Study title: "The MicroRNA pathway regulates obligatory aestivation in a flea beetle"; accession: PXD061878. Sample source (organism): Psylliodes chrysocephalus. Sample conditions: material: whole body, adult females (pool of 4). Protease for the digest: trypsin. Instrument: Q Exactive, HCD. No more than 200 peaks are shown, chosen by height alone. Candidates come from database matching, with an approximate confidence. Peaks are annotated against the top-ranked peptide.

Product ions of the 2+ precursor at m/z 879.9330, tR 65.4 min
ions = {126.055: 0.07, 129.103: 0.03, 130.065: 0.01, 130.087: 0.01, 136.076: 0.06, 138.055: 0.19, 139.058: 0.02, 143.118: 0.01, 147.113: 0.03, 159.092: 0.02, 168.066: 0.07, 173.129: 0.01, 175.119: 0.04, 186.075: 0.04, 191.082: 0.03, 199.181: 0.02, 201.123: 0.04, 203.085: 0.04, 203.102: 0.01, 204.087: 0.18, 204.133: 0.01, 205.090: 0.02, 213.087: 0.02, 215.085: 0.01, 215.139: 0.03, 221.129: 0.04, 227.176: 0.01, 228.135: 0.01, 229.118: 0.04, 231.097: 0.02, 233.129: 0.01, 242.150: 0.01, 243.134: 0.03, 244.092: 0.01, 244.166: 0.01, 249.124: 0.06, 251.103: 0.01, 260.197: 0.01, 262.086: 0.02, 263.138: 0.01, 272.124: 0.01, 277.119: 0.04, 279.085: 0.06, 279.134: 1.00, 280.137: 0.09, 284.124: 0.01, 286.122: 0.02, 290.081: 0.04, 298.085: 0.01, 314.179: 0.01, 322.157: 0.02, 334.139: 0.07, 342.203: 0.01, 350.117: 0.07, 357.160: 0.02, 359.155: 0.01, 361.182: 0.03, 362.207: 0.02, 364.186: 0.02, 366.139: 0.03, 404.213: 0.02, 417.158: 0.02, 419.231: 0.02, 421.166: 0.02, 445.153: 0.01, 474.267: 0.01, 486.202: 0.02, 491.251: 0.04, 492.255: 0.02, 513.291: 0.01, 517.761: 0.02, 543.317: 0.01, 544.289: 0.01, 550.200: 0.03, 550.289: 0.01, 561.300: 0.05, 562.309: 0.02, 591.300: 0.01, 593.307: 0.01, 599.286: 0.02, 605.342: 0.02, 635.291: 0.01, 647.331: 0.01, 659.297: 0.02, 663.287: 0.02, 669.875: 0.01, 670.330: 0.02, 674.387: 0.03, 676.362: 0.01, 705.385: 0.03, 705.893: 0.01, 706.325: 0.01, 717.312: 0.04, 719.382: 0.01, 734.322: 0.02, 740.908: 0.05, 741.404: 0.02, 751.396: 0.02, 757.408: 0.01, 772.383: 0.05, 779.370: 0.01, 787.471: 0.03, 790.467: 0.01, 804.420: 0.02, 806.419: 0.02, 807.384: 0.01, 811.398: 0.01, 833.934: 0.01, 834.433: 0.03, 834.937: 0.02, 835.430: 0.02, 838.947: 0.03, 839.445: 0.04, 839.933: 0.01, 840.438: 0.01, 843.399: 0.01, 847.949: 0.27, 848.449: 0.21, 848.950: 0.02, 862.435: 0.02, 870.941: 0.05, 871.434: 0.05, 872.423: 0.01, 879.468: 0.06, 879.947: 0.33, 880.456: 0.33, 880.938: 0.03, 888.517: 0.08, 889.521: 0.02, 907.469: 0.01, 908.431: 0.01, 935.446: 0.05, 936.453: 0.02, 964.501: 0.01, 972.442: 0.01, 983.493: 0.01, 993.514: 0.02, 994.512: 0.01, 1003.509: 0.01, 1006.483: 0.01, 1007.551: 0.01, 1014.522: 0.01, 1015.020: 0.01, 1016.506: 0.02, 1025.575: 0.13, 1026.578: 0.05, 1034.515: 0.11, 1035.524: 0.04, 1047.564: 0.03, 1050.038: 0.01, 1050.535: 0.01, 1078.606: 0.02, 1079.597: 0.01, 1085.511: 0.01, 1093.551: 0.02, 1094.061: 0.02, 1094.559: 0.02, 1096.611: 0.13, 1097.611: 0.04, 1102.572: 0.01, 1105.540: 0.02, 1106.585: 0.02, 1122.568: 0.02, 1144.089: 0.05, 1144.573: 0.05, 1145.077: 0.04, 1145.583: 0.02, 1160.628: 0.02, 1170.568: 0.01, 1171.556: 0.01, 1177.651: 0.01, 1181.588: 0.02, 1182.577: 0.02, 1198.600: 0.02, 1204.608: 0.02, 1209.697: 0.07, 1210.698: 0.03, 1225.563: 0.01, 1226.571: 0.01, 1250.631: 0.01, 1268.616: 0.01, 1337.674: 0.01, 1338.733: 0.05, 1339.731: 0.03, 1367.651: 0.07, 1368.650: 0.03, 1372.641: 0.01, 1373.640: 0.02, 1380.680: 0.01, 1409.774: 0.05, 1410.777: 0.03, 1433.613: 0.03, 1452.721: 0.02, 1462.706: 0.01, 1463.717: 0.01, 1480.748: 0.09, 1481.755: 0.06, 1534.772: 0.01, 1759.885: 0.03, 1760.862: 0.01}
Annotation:
y2 279.134
b2 231.097
b3 359.155
b6 659.297
b7 772.383
b8 935.446
b9 1034.515
b9 2+ 517.761
b10 1181.588
b10 2+ 591.300
b12 1367.651
b2-H2O 213.087
b9-H2O 1016.506
b13-NH3 1463.717
a2 203.102
int(FEG) 334.139
int(DIYV) 491.251
immonium Y 136.076
y2 M+1 280.137
int(DIYV) M+1 492.255
b8 M+1 936.453
b9 M+1 1035.524
b12 M+1 1368.650
Top hit: TEQGKDIYVFEGIPY (near certain)
Modifications: none; Monoisotopic mass: 1757.8512 Da; Explained intensity: 25%; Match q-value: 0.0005; Protein: Carboxylic ester hydrolase (PSYICH_LOCUS2120, A0A9P0CIA8); Position in protein: 38-52; Organism: Psylliodes chrysocephalus; Observed mass: 1757.851 Da